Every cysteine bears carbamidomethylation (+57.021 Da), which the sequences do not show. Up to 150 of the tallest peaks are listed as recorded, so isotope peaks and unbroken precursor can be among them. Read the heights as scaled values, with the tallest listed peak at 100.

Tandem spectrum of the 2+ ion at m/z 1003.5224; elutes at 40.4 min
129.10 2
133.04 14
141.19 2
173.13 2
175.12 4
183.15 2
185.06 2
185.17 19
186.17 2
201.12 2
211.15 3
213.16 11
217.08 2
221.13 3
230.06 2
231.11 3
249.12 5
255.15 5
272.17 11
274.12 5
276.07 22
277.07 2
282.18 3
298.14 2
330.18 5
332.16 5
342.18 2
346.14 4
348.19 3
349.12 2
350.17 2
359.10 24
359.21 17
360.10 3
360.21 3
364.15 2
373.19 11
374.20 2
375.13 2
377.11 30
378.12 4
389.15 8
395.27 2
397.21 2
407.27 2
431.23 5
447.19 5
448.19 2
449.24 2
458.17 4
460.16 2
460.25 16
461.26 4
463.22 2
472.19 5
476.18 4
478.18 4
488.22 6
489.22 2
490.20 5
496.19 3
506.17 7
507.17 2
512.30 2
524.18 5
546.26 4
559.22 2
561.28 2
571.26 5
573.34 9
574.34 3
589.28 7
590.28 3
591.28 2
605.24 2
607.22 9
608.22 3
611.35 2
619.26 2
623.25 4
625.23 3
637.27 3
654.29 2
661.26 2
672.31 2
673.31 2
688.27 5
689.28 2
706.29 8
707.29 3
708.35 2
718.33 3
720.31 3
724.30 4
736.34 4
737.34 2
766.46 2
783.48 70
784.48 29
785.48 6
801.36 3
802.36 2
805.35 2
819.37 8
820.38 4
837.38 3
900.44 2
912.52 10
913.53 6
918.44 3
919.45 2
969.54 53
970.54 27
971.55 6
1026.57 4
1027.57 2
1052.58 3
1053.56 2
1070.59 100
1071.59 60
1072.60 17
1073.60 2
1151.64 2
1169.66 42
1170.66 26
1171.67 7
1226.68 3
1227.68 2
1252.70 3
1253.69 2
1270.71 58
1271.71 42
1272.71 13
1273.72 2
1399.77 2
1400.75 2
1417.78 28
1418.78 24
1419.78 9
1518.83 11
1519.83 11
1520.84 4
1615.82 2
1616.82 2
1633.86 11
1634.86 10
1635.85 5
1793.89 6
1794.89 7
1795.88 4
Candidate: VICDTFTVTGEPLLTSPR (0.99)
Elemental formula: C88H144N22O29S | Calculated mass: 2005.0190 Da | Mass error: +5.6 ppm | Explained intensity: 86% | Backbone bonds with an ion: 15 of 17 | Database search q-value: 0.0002 | Protein: Lengsin (LGSN, Q5TDP6) | Organism: Homo sapiens | Precursor neutral mass: 2005.030 Da
Peak annotations: 1070.59 y10; 783.48 y7; 1071.59 y10 13C; 1270.71 y12; 969.54 y9; 1169.66 y11; 1271.71 y12 13C; 377.11 int(CDT); 784.48 y7 13C; 1417.78 y13; 970.54 y9 13C; 1170.66 y11 13C; 1418.78 y13 13C; 359.10 int(CDT-18); 276.07 int(CD); 185.17 a2; 359.21 y3; 1072.60 y10 13C2; 460.25 y4; 133.04 imm. C(cam); 1272.71 y12 13C2; 1633.86 y15; 1518.83 y14; 272.17 y2; 213.16 b2; 1519.83 y14 13C; 373.19 b3; 1634.86 y15 13C; 912.52 y8; 573.34 y5; 1419.78 y13 13C2; 389.15 int(ICD); 819.37 b7-18; 1171.67 y11 13C2; 1794.89 y16 13C; 488.22 b4; 1793.89 y16; 971.55 y9 13C2; 785.48 y7 13C2; 913.53 y8 13C; 255.15 y2-17; 1635.85 y15 13C2; 249.12 int(TF); 332.16 int(TFT-18); 524.18 int(CDTF); 274.12 int(IC); 571.26 b5-18; 330.18 int(FTV-18); 490.20 int(ICDT); 175.12 y1; 736.34 b6; 378.12 int(CDT) 13C; 1520.84 y14 13C2; 346.14 int(DTF-18); 461.26 y4 13C; 820.38 b7-18 13C; 1795.88 y16 13C2; 1052.58 y10-18; 918.44 b8-18; 718.33 b6-18; 1252.70 y12-18; 360.21 y3 13C; 348.19 int(FTV); 837.38 b7; 574.34 y5 13C; 211.15 int(PL); 221.13 int(TF-28); 231.11 int(TF-18); 217.08 int(DT); 766.46 y7-17; 201.12 int(TV); 1073.60 y10 13C3; 1253.69 y12-17; 277.07 int(CD) 13C; 1273.72 y12 13C3; 374.20 b3 13C; 342.18 y3-17; 1053.56 y10-17; 186.17 a2 13C; 919.45 b8-18 13C; 737.34 b6 13C; 350.17 int(TFT); 1400.75 y13-17; 183.15 int(PL-28); 1399.77 y13-18; 449.24 int(TFTV); 1151.64 y11-18; 489.22 b4 13C; 397.21 int(GEPL); 364.15 int(DTF); 173.13 int(TV-28)

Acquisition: Source species: Homo sapiens. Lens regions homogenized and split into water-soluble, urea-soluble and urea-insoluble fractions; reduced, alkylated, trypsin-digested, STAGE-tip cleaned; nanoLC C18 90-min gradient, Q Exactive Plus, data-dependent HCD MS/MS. Sample details: material: lens fiber cells; extract: urea-insoluble fraction. Peptides were generated by digestion with trypsin. These are HCD spectra.